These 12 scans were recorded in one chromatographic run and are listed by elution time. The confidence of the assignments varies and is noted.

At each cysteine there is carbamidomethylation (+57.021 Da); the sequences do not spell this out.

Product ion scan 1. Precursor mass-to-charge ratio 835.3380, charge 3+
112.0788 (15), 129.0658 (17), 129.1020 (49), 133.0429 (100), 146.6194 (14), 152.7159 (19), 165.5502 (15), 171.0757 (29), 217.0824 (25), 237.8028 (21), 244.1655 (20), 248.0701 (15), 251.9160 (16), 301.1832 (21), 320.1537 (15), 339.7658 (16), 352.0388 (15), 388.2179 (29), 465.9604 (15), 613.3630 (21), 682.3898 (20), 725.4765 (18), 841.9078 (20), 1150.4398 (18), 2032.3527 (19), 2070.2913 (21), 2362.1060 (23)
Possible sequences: {"TDCSSGDASRPSSDNADS[Phospho]PKSGPK at M+1": "85%", "other": "15%"}
Theoretical neutral mass: 2501.9966 Da
Ion assignments:
m/z 129.10: y1-H2O
m/z 133.04: imm C(cam)
m/z 217.08: b2
m/z 244.17: y2
m/z 301.18: y3
m/z 388.22: y4
m/z 613.36: y6
m/z 682.39: y7-H3PO4
m/z 841.91: y17-H3PO4++

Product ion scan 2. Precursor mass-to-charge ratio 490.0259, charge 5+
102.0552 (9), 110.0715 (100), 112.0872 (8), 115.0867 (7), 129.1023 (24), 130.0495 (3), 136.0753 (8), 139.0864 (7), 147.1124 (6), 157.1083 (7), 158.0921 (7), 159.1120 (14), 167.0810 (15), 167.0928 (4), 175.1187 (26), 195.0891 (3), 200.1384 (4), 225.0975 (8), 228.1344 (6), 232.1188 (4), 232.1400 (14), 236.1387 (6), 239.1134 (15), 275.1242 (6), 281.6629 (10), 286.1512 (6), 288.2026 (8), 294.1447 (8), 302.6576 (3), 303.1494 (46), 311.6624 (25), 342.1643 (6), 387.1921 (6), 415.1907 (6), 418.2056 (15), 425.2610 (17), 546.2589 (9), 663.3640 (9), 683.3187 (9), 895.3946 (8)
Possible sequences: {"KEEPS[Phospho]PLNLSHHTPDHQGEGR at M+1": "40%", "KEEPSPLNLSHHT[Phospho]PDHQGEGR at M+1": "35%", "KEEPSPLNLS[Phospho]HHTPDHQGEGR at M+1": "15%"}
Ion assignments (first sequence):
m/z 102.06: imm E
m/z 110.07: imm H
m/z 112.09: imm R-NH3
m/z 157.11: y1-H2O
m/z 158.09: y1-NH3
m/z 175.12: y1
m/z 232.14: y2
m/z 342.16: y6++
m/z 387.19: b3
m/z 418.21: y4
m/z 546.26: y5
m/z 683.32: y6
m/z 895.39: y8

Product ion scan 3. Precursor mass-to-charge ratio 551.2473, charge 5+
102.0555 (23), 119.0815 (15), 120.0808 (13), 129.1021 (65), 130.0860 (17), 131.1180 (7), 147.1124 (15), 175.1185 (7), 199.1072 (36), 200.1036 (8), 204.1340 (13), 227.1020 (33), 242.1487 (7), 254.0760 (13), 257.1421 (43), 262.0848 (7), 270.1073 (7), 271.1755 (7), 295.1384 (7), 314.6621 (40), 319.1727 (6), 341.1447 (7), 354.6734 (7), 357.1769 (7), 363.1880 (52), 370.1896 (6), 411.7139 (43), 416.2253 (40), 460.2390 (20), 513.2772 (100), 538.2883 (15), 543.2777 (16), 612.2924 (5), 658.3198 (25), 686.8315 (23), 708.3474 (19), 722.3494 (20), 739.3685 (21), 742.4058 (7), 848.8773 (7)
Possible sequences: {"RREEGPPPPSPDGASS[Phospho]DAEPEPPSGR at M+1": "50%", "RREEGPPPPSPDGAS[Phospho]SDAEPEPPSGR at M+1": "35%"}
Ion assignments (first sequence):
m/z 102.06: imm E
m/z 175.12: y1
m/z 199.11: int EP-CO
m/z 200.10: y4-NH3++
m/z 227.10: int EP
m/z 257.14: y5++
m/z 270.11: int PDG
m/z 314.66: b5++
m/z 319.17: y3
m/z 341.14: int PDGA
m/z 354.67: b6-NH3++
m/z 363.19: b6++
m/z 370.19: y7++
m/z 411.71: b7++
m/z 416.23: y4
m/z 460.24: b8++
m/z 513.28: y5
m/z 543.28: b10-H2O++
m/z 658.32: b12++
m/z 686.83: b13++
m/z 708.35: b6-NH3
m/z 722.35: b14++
m/z 739.37: y7

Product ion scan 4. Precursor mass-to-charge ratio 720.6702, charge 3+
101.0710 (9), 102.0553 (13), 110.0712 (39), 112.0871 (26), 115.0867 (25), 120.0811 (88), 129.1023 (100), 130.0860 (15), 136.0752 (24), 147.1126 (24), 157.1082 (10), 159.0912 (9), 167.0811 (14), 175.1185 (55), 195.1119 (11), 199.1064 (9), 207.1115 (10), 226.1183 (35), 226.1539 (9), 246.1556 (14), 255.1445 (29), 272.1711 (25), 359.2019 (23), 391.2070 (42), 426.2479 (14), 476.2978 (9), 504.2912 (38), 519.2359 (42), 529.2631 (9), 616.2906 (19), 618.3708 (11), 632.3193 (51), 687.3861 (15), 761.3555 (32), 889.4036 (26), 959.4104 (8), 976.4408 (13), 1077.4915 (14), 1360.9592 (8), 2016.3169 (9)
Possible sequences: {"FSRLPS[Phospho]KADTSQEICSPR at M+1": "98%"}
Theoretical neutral mass: 2157.9878 Da
Ion assignments:
m/z 101.07: imm Q
m/z 102.06: imm E
m/z 112.09: imm R-NH3
m/z 120.08: imm F
m/z 157.11: y1-H2O
m/z 175.12: y1
m/z 207.11: a2
m/z 255.14: y2-NH3
m/z 272.17: y2
m/z 359.20: y3
m/z 391.21: b3
m/z 476.30: a4
m/z 504.29: b4
m/z 519.24: y4
m/z 632.32: y5
m/z 761.36: y6
m/z 889.40: y7
m/z 959.41: y8-NH3
m/z 976.44: y8
m/z 1077.49: y9

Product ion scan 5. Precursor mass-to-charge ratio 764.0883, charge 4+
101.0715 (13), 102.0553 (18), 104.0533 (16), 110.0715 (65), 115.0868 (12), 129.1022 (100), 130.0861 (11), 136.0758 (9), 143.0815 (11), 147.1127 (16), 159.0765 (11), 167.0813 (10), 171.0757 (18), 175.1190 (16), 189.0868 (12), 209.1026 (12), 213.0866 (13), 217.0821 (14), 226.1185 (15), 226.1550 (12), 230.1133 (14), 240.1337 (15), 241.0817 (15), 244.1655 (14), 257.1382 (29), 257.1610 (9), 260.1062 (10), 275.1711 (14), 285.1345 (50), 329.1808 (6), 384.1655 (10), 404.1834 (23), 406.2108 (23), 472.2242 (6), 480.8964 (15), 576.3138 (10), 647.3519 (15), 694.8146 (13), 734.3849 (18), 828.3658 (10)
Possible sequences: {"HFHASQCPRPTS[Phospho]PVSTDSNMSAAVMQK at M+2": "60%", "HFHAS[Phospho]QCPRPTSPVSTDSNMSAAVMQK at M+2": "15%", "HFHASQCPRPT[Phospho]SPVSTDSNMSAAVMQK at M+2": "5%", "other": "20%"}
Ion assignments (first sequence):
m/z 101.07: imm Q
m/z 104.05: imm M
m/z 110.07: imm H
m/z 115.09: int AA-CO
m/z 129.10: y1-H2O
m/z 130.09: y1-NH3
m/z 143.08: int AA
m/z 147.11: y1
m/z 159.08: int AS
m/z 171.08: int ST-H2O
m/z 189.09: int ST
m/z 209.10: int HA
m/z 217.08: int TD
m/z 230.11: int SAA
m/z 257.14: a2
m/z 257.16: y2-H2O
m/z 260.11: int MQ
m/z 275.17: y2
m/z 285.13: b2
m/z 329.18: int SAAV
m/z 404.18: b3-H2O
m/z 406.21: y3
m/z 576.31: y5
m/z 647.35: y6
m/z 694.81: b12-H3PO4++
m/z 734.38: y7

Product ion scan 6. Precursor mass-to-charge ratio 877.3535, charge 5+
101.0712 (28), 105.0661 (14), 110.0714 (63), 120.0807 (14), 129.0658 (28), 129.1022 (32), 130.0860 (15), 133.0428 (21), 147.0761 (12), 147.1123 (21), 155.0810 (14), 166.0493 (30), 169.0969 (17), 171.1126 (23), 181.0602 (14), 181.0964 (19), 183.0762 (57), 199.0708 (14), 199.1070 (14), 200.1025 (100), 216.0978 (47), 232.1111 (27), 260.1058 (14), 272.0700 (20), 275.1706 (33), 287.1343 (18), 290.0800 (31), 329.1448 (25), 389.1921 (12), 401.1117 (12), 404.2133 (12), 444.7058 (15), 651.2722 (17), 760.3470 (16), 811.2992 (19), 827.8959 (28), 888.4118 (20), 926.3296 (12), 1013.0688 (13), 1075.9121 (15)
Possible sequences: {"AQECVSQASS[Phospho]PTPPHGYAHQPALMHSESMEEDCSCEGAK at M+2": "20%", "AQECVSQASSPT[Phospho]PPHGYAHQPALMHSESMEEDCSCEGAK at M+2": "10%", "AQECVSQASSPTPPHGYAHQPALMHSES[Phospho]MEEDCSCEGAK at M+2": "10%", "AQECVS[Phospho]QASSPTPPHGYAHQPALMHSESMEEDCSCEGAK at M+2": "5%", "other": "55%"}
Ion assignments (first sequence):
m/z 101.07: imm Q
m/z 110.07: imm H
m/z 129.07: int GA
m/z 129.10: y1-H2O
m/z 130.09: y1-NH3
m/z 133.04: imm C(cam)
m/z 147.11: y1
m/z 169.10: int PA
m/z 171.11: int PT-CO
m/z 181.10: int PT-H2O
m/z 183.08: b2-NH3
m/z 199.11: int PT
m/z 200.10: b2
m/z 216.10: int SQ
m/z 232.11: int CV-CO
m/z 260.11: int CV
m/z 272.07: int EC-H2O
m/z 275.17: y3
m/z 287.13: int SQA
m/z 290.08: int EC
m/z 329.14: b3
m/z 389.19: int PPHG
m/z 404.21: y4
m/z 651.27: y6
m/z 811.30: y7
m/z 926.33: y8
m/z 1075.91: y19-NH3++

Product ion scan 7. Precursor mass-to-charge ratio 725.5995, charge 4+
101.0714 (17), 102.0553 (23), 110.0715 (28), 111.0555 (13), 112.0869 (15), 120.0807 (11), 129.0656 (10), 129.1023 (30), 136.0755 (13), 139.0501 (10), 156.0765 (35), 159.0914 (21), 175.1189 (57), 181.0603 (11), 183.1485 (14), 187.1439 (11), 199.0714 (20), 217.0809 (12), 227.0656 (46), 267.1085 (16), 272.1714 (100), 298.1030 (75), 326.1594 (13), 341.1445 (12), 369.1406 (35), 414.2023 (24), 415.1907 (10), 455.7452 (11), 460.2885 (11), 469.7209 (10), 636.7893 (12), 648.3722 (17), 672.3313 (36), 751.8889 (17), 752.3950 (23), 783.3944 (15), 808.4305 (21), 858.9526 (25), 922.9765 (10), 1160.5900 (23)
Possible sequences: {"EREVTGSS[Phospho]QQTLWRPEGTQSTATLR at M+1": "45%", "EREVTGS[Phospho]SQQTLWRPEGTQSTATLR at M+1": "35%", "EREVT[Phospho]GSSQQTLWRPEGTQSTATLR at M+1": "10%"}
Ion assignments (first sequence):
m/z 101.07: imm Q
m/z 102.06: a1
m/z 112.09: imm R-NH3
m/z 159.09: imm W
m/z 175.12: y1
m/z 415.19: b3
m/z 460.29: y4
m/z 648.37: y6
m/z 672.33: b6
m/z 751.89: y13++
m/z 752.40: y13++ 13C
m/z 808.43: y14++
m/z 858.95: y15++
m/z 922.98: y16++
m/z 1160.59: y11

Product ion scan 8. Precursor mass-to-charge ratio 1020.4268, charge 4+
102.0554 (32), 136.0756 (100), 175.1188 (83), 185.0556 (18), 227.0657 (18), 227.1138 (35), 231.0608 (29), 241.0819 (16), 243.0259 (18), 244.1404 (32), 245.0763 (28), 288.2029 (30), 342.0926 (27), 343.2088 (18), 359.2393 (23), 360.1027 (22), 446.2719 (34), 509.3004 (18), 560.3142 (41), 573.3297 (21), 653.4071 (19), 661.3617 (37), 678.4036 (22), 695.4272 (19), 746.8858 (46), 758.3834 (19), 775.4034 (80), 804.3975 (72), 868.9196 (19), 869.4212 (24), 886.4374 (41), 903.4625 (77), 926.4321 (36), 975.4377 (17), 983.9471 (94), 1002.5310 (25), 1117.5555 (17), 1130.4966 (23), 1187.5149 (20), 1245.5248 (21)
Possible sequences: {"SRVPVRPPQQYS[Phospho]DDEDDYEDDEEDDVQNTNSALR at M+2": "99%"}
Theoretical neutral mass: 4075.6829 Da
Ion assignments:
m/z 102.06: imm E
m/z 136.08: imm Y
m/z 175.12: y1
m/z 227.07: int DE-H2O
m/z 227.11: b2-NH3
m/z 231.06: int DD
m/z 244.14: b2
m/z 245.08: int DE
m/z 288.20: y2
m/z 342.09: int DDE-H2O
m/z 343.21: b3
m/z 359.24: y3
m/z 360.10: int DDE
m/z 446.27: y4
m/z 509.30: b9++
m/z 560.31: y5
m/z 573.33: b10++
m/z 661.36: y6
m/z 678.40: b6-NH3
m/z 695.43: b6
m/z 746.89: b13-H3PO4++
m/z 758.38: y7-NH3
m/z 775.40: y7
m/z 804.40: b14-H3PO4++
m/z 868.92: b15-H3PO4++
m/z 869.42: b15-H3PO4++ 13C
m/z 886.44: y8-NH3
m/z 903.46: y8
m/z 926.43: b16-H3PO4++
m/z 983.95: b17-H3PO4++
m/z 1002.53: y9
m/z 1117.56: y10
m/z 1187.51: b20-H3PO4++

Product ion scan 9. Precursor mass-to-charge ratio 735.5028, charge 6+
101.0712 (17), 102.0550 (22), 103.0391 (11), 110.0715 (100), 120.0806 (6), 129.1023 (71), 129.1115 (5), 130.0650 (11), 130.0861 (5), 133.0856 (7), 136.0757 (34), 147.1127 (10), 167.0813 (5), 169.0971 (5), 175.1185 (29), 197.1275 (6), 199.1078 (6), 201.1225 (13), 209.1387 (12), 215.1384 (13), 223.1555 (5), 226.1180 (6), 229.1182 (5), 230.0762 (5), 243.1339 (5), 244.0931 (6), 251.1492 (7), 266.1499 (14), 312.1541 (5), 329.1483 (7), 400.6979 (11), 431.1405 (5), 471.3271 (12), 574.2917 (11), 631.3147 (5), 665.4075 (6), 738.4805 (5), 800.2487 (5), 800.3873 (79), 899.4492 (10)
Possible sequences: {"LES[Phospho]IDNHSSTGGQSDQGYGSKDELIKDDAEIHVPEEQAAR at M+2": "15%", "LESIDNHSSTGGQSDQGYGS[Phospho]KDELIKDDAEIHVPEEQAAR at M+2": "10%", "LESIDNHSSTGGQS[Phospho]DQGYGSKDELIKDDAEIHVPEEQAAR at M+2": "10%", "LESIDNHSS[Phospho]TGGQSDQGYGSKDELIKDDAEIHVPEEQAAR at M+2": "10%", "other": "55%"}
Ion assignments (first sequence):
m/z 101.07: imm Q
m/z 102.06: imm E
m/z 110.07: imm H
m/z 129.11: imm R
m/z 136.08: imm Y
m/z 175.12: y1
m/z 197.13: int VP
m/z 201.12: int ID-CO
m/z 215.14: a2
m/z 223.16: int IH-CO
m/z 229.12: int ID
m/z 230.08: int DN
m/z 243.13: b2
m/z 244.09: int DQ
m/z 251.15: int IH
m/z 312.15: b3-H3PO4
m/z 400.70: y7++
m/z 431.14: int DDAE
m/z 574.29: y5
m/z 631.31: y11-NH3++
m/z 800.39: y7
m/z 899.45: y8

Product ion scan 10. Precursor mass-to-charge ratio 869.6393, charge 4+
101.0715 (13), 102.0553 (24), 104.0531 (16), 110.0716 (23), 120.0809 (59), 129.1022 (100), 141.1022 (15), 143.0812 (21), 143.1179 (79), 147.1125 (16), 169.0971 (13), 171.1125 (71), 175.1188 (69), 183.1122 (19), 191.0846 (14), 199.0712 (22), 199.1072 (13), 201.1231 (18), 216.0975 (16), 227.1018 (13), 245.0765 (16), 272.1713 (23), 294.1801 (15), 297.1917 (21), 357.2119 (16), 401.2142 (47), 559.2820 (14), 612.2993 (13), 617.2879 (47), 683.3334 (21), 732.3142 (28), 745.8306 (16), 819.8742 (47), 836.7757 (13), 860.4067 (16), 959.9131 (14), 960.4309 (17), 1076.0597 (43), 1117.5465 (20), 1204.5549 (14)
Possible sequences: {"AVVTEPAKGEEAFQMS[Phospho]EVDEESGLKDSEPER at M+2": "70%", "AVVT[Phospho]EPAKGEEAFQMSEVDEESGLKDSEPER at M+2": "15%"}
Ion assignments (first sequence):
m/z 101.07: imm Q
m/z 102.06: imm E
m/z 104.05: imm M
m/z 120.08: imm F
m/z 141.10: int PA-CO
m/z 143.12: a2
m/z 169.10: int PA
m/z 171.11: b2
m/z 175.12: y1
m/z 183.11: int VT-H2O
m/z 199.11: int EP-CO
m/z 201.12: int VT
m/z 227.10: int EP
m/z 245.08: int DE
m/z 297.19: int PAK
m/z 357.21: int LKD
m/z 401.21: y3
m/z 559.28: y10++
m/z 612.30: int PAKGEE
m/z 617.29: y5
m/z 732.31: y6
m/z 745.83: y13++
m/z 860.41: y7
m/z 959.91: y17-H3PO4++
m/z 1117.55: y10

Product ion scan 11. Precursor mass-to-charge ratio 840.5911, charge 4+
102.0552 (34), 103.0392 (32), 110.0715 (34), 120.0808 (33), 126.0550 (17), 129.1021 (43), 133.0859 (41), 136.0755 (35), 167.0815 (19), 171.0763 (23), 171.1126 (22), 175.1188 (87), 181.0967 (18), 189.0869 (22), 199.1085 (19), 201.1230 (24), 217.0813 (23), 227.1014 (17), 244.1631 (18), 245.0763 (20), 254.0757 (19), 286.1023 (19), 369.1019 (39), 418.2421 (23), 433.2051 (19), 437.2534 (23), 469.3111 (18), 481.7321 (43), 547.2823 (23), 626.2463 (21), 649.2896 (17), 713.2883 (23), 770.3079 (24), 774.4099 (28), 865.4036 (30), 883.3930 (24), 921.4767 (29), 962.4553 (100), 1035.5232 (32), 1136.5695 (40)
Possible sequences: {"M[Oxidation]ADHLEGLSS[Phospho]DDEETS[Phospho]TDITNFNLEKDR at M+1": "15%", "M[Oxidation]ADHLEGLS[Phospho]SDDEETS[Phospho]TDITNFNLEKDR at M+1": "15%", "M[Oxidation]ADHLEGLSS[Phospho]DDEETST[Phospho]DITNFNLEKDR at M+1": "10%", "M[Oxidation]ADHLEGLSS[Phospho]DDEET[Phospho]STDITNFNLEKDR at M+1": "10%", "other": "50%"}
Ion assignments (first sequence):
m/z 102.06: imm E
m/z 110.07: imm H
m/z 120.08: imm F
m/z 175.12: y1
m/z 418.24: y3
m/z 547.28: y4
m/z 649.29: b6-CH4SO
m/z 713.29: b6
m/z 770.31: b7
m/z 774.41: y6
m/z 883.39: b8
m/z 921.48: y7
m/z 1035.52: y8
m/z 1136.57: y9

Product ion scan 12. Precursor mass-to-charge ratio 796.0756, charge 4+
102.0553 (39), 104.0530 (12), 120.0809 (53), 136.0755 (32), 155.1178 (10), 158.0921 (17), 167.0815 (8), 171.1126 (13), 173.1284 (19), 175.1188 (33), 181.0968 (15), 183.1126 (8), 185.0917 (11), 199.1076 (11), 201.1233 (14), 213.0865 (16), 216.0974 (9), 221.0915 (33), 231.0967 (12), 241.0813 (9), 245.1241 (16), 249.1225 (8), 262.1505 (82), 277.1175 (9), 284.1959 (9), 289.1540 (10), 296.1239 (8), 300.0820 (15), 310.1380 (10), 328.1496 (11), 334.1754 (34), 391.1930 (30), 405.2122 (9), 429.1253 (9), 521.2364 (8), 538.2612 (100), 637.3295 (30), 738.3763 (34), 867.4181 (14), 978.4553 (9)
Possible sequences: {"YGLLANTEDPTEMAS[Phospho]LDS[Phospho]DEETVFESR at M+2": "25%", "YGLLANT[Phospho]EDPTEMAS[Phospho]LDSDEETVFESR at M+2": "15%", "YGLLANTEDPT[Phospho]EMAS[Phospho]LDSDEETVFESR at M+2": "15%", "YGLLANT[Phospho]EDPTEMASLDS[Phospho]DEETVFESR at M+2": "15%", "other": "30%"}
Ion assignments (first sequence):
m/z 102.06: imm E
m/z 104.05: imm M
m/z 120.08: imm F
m/z 136.08: imm Y
m/z 158.09: y1-NH3
m/z 171.11: int GL
m/z 173.13: int TV-CO
m/z 175.12: y1
m/z 181.10: int PT-H2O
m/z 183.11: int TV-H2O
m/z 185.09: int DP-CO
m/z 199.11: int PT
m/z 201.12: int TV
m/z 213.09: int DP
m/z 216.10: int NT
m/z 221.09: b2
m/z 231.10: int TE
m/z 245.12: y2-NH3
m/z 249.12: int FE-CO
m/z 262.15: y2
m/z 277.12: int FE
m/z 284.20: int GLL
m/z 310.14: int PTE-H2O
m/z 328.15: int PTE
m/z 334.18: b3
m/z 391.19: y3
m/z 521.24: y4-NH3
m/z 538.26: y4
m/z 637.33: y5
m/z 738.38: y6
m/z 867.42: y7
m/z 978.46: y8-H2O

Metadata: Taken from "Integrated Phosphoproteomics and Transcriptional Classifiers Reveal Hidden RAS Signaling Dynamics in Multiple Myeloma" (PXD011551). The sample derives from Homo sapiens. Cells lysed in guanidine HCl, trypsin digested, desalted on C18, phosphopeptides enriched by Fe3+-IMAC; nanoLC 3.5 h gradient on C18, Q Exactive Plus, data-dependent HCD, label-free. Sample conditions: health: multiple myeloma; strain: MM.1S; extract: phosphopeptide enrichment (Fe3+-IMAC). The proteins were cleaved with trypsin. Fragment spectra were generated by HCD and measured on Q Exactive Plus.